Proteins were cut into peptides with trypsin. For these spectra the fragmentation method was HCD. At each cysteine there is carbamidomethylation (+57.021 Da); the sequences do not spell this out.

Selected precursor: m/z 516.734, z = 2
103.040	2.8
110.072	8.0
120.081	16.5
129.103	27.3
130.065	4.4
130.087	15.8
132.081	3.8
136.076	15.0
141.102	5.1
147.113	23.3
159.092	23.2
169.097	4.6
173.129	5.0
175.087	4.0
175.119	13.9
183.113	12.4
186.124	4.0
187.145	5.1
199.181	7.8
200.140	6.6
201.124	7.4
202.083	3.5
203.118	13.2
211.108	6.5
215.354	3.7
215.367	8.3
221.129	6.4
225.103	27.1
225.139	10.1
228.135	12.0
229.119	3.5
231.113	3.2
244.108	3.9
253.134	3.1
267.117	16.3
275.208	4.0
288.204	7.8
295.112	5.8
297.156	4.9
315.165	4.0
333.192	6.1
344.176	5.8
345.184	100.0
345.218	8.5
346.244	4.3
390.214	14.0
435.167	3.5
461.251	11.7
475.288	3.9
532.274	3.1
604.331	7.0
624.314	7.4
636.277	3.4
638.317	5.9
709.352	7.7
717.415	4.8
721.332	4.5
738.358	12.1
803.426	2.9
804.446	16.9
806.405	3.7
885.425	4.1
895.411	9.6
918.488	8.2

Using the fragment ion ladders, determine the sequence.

Since the precursor at m/z 516.734 has charge 2+, its neutral mass is 1031.453 Da.

y series, C-terminal residue first, counted from water plus a proton (19.018):
y1 147.113: +128.095 = K
y2 333.192: +186.079 = W
y3 390.214: +57.022 = G
y4 461.251: +71.037 = A
y5 624.314: +163.063 = Y
y6 738.358: +114.044 = N
y7 885.425: +147.067 = F
The whole peptide (MH+) lies 147.04 above the last y ion, matching M(+15.99)

Spectrum assigned to M[Oxidation]FNYAGWK (calc. 1031.453 Da).

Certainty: 99%
Marked peaks: {"120.081": "imm. F", "129.103": "y1-H2O", "130.087": "y1-NH3", "136.076": "imm. Y", "147.113": "y1", "159.092": "imm. W", "231.113": "b2-CH4SO", "267.117": "a2", "295.112": "b2", "333.192": "y2", "390.214": "y3", "461.251": "y4", "624.314": "y5", "636.277": "b6-CH4SO", "721.332": "y6-NH3", "738.358": "y6", "885.425": "y7"}